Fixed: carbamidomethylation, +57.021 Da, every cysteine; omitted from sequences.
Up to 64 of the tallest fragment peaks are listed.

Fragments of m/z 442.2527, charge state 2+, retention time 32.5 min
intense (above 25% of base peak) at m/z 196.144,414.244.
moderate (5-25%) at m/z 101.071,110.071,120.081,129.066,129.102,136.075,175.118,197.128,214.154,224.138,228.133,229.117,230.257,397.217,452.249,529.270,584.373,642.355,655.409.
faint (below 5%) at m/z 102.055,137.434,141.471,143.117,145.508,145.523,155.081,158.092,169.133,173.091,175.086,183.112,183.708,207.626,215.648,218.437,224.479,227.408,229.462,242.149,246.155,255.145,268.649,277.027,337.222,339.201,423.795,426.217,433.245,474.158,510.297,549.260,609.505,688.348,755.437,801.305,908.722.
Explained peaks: y1 (175.118), y2 (246.155), y4 (414.244), y4++ (207.626), y5 (529.270), y6 (642.355), y7 (755.437), b2 (242.149), y1-NH3 (158.092), y4-NH3 (397.217), b2-H2O (224.138), b3-H2O (337.222), b4-H2O (452.249), a1 (101.071), a2 (214.154), p-H2O++ (433.245), int LD (229.117)
Candidate sequences:
- QILDPAAR [99%]
Monoisotopic mass: 882.4923 Da
Backbone bonds with an ion: 6 of 7
Residues the ladder does not order: P5-A6

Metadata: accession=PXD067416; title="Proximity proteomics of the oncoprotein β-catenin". The origin of the sample is Homo sapiens. Conditions of this sample: strain: HEK293T; material: cells, streptavidin pull-down of biotinylated proteins; treatment: biotin; dose: 500 µM biotin; time: 0.5 h biotin labelling; medium: DMEM with 10% fetal bovine serum. The protein sample was treated with trypsin for digestion. Fragmentation: HCD; instrument: LTQ Orbitrap Velos.